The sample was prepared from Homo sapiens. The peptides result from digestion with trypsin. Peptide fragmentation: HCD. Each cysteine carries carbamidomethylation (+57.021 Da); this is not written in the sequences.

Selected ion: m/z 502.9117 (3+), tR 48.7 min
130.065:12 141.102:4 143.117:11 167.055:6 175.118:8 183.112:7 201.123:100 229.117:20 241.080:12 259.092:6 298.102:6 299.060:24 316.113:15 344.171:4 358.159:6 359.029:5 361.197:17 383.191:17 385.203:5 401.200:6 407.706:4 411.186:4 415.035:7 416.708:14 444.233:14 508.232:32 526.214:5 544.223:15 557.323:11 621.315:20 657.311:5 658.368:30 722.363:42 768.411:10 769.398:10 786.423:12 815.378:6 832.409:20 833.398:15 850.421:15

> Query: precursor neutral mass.
With 1.00728 as the proton mass, (m/z − 1.00728) × 3 = 1505.713 Da.

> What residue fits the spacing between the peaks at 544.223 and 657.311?
The gap is 113.088, which matches leucine or isoleucine (L/I), residue mass 113.084.

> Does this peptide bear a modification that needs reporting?
Modified: yes (oxidation on M10).

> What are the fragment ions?
175.118 -> y1 +R, 361.197 -> y2 +W, 508.232 -> y3 +M(ox), 621.315 -> y4 +L, 722.363 -> y5 +T, 850.421 -> y6 +Q, 229.117 -> b2 +DL, 358.159 -> b3 +E, 544.223 -> b5 +EG, 657.311 -> b6 +I, 344.171 -> y2-NH3, 444.233 -> y3-CH4SO, 658.368 -> y5-CH4SO, 786.423 -> y6-CH4SO, 832.409 -> y6-H2O, 833.398 -> y6-NH3, 416.708 -> y6-H2O 2+, 526.214 -> b5-H2O, 201.123 -> a2, 241.080 -> EE-H2O internal, 259.092 -> EE internal, 298.102 -> EEG-H2O internal, 316.113 -> EEG internal

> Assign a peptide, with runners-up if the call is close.
DLEEGIQTLM(ox)WR [very high]